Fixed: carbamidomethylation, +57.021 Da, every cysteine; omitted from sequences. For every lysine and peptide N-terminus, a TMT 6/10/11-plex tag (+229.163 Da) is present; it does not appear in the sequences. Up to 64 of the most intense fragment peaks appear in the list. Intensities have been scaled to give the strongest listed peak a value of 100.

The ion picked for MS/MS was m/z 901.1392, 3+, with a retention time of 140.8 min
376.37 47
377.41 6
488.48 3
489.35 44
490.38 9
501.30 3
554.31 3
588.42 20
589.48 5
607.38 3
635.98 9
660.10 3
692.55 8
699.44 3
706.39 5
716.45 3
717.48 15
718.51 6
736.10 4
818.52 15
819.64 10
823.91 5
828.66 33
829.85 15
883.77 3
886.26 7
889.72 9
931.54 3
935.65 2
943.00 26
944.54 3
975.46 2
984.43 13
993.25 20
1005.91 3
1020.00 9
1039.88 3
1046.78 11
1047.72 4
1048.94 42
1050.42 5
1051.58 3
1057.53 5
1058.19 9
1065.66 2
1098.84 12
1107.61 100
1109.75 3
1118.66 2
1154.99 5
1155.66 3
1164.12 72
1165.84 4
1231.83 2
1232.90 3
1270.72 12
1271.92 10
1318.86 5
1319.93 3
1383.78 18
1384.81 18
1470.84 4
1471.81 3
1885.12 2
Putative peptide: VYDVDNDGYISNADLTEVLK, 0.99
Chemical formula: C114[13C]8H191N25[15N]2O41 | Calculated monoisotopic mass: 2700.3900 Da | Protein match: Calcineurin subunit B (PAPYR_6923, A0ABQ8UJF0) | Order taken from the database: V1-D3, D5-N6, N12-A13
Peak assignments:
* 376.37 = y1
* 377.41 = y1 iso1
* 489.35 = y2
* 490.38 = y2 iso1
* 588.42 = y3
* 607.38 = b3
* 635.98 = b9^2
* 660.10 = y10^2
* 692.55 = b10^2
* 706.39 = b4
* 716.45 = y11^2
* 717.48 = y4
* 718.51 = y4 iso1
* 736.10 = b11^2
* 818.52 = y5
* 819.64 = y5 iso1
* 828.66 = b13^2
* 886.26 = b14^2
* 931.54 = y6
* 935.65 = b6
* 993.25 = b16^2
* 1046.78 = y7
* 1047.72 = y7 iso1
* 1048.94 = b17-H2O^2
* 1050.42 = b7
* 1051.58 = b7 iso1
* 1057.53 = b17^2
* 1107.61 = b8
* 1231.83 = y9
* 1270.72 = b9
* 1271.92 = b9 iso1
* 1318.86 = y10
* 1319.93 = y10 iso1
* 1383.78 = b10
* 1384.81 = b10 iso1
* 1470.84 = b11
* 1471.81 = b11 iso1

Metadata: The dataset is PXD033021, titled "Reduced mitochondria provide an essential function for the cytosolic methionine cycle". Sample species: Paratrimastix pyriformis. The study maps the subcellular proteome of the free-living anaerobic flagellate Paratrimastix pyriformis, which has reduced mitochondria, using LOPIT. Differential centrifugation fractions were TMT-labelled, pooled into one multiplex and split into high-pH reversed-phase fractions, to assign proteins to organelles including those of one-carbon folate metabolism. Sample details: material: cells; tmt channels: differential centrifugation subcellular fractions (LOPIT). Cleavage enzyme: trypsin. Instrument and fragmentation method: Orbitrap Fusion, CID. Expect fragment mass errors of up to 0.5 m/z.